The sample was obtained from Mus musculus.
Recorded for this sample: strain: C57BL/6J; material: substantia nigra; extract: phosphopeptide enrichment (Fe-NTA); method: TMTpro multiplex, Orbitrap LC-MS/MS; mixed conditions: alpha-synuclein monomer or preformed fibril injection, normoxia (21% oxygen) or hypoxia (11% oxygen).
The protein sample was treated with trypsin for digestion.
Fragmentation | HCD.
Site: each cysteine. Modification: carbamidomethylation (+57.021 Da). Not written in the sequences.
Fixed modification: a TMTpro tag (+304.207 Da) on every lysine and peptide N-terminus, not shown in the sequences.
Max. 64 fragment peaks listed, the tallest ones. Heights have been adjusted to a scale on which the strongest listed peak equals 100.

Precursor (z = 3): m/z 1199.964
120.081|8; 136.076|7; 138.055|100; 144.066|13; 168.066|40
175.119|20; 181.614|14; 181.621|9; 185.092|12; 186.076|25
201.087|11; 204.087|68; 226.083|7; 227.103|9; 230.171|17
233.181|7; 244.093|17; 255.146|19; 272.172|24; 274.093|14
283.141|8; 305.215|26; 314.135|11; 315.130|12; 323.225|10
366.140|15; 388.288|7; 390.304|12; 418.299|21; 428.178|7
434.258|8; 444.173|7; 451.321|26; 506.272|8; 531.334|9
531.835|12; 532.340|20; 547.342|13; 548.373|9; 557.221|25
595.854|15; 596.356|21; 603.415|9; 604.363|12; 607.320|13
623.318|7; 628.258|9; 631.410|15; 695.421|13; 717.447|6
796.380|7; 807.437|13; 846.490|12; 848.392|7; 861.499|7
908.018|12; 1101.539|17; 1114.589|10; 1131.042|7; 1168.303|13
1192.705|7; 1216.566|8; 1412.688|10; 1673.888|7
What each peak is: 175.119 y(1) +R, 272.172 y(2) +P, 695.421 y(6), 531.334 y(9)++ +PIR, 595.854 y(10)++ +E, 418.299 b(1) +I, 604.363 b(3) +GE, 717.447 b(4) +L, 846.490 b(5) +E, 255.146 y(2)-NH3, 390.304 a(1), 305.215 cleaved tag, 531.835 y(9)++ 13C, 596.356 y(10)++ 13C
Best hit: IGELEVGQMENIS(+79.97)PGQIIDEPIRPVNIPR
Estimated confidence: fairly confident
Other candidates: n/a
Modified residues: phosphorylation on S13
Elemental formula: C148[13C]7H259N40[15N]2O51PS
Theoretical neutral mass: 3596.8598 Da
Share of listed intensity explained: 23%
Cleavages seen: 9 of 28
Source protein: Unconventional myosin-Va (Myo5a, Q99104)
Precursor neutral mass: 3596.870 Da